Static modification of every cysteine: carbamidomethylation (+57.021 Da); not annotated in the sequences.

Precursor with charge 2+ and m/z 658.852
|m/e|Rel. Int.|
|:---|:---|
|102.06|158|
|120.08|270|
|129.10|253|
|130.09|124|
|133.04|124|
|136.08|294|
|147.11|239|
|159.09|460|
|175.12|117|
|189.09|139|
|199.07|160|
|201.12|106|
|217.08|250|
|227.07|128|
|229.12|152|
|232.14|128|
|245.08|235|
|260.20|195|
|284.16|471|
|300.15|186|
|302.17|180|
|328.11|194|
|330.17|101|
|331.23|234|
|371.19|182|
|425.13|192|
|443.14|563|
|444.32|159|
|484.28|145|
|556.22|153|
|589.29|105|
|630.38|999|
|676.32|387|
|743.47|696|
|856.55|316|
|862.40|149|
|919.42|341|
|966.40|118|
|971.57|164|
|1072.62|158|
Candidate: EDTDLLGELALK
Chance of being right: 0.99
Mods: none
Calculated mass: 1315.6871 Da
Matched intensity: 61%
Bonds covered: 9 of 11
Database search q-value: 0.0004
Source protein: Uncharacterized protein LOC116291958 (LOC116291958, A0A6P8HF54)
Observed mass: 1315.689 Da
Fragment matches:
a1	102.06
y1-H2O	129.10
y1-NH3	130.09
y1	147.11
internal DL-CO	201.12
a2	217.08
b2-H2O	227.07
internal DL	229.12
b2	245.08
y2	260.20
internal LGE	300.15
b3-H2O	328.11
internal TDL	330.17
y3	331.23
internal GELA	371.19
b4-H2O	443.14
y4	444.32
b5-H2O	556.22
y6	630.38
y7	743.47
y8	856.55
y9	971.57
y10	1072.62

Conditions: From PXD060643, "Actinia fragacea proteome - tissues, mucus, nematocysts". Sample origin: Actinia fragacea. Experimental condition: extract: SDT buffer protein extract, trypsin digest. Enzymatic digestion was performed using trypsin. Instrument: Q Exactive HF.